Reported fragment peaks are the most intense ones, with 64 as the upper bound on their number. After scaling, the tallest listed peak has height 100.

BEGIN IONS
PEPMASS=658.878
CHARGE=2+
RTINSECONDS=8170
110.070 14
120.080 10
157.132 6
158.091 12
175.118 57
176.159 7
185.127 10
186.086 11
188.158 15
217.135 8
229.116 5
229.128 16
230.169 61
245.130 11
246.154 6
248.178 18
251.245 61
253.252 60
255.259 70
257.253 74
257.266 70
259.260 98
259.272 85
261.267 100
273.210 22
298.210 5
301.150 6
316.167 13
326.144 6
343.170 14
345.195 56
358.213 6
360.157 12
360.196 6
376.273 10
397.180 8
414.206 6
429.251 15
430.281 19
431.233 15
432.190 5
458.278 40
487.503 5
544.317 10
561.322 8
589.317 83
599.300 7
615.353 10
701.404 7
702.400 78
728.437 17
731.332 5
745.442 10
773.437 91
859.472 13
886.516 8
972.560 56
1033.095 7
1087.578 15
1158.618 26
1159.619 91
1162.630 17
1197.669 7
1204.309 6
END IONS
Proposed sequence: (tmt)-DLMLAIANAR (confidence 99%)
Formula: C54[13C]4H102N15[15N]O16S; Calculated monoisotopic mass: 1315.7485 Da; Explained intensity: 42%; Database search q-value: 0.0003; Neutral mass: 1315.741 Da; Order not fixed by the main ion series: none
Labelled peaks:
  158.091 y1-NH3
  175.118 y1
  229.128 y2-NH3
  230.169 tag ion
  246.154 y2
  298.210 internal LAI
  316.167 internal MLA
  343.170 y3-NH3
  345.195 b1
  358.213 internal LML
  360.196 y3
  414.206 y4-NH3
  429.251 internal LMLA
  430.281 a2
  431.233 y4
  458.278 b2
  544.317 y5
  561.322 a3
  589.317 b3
  615.353 y6
  702.400 b4
  728.437 y7
  745.442 a5
  773.437 b5
  859.472 y8
  886.516 b6
  972.560 y9

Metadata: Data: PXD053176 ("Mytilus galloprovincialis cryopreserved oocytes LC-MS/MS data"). The sample is from Mytilus galloprovincialis. Peptides were generated by digestion with trypsin. Data acquired on LTQ Orbitrap Elite.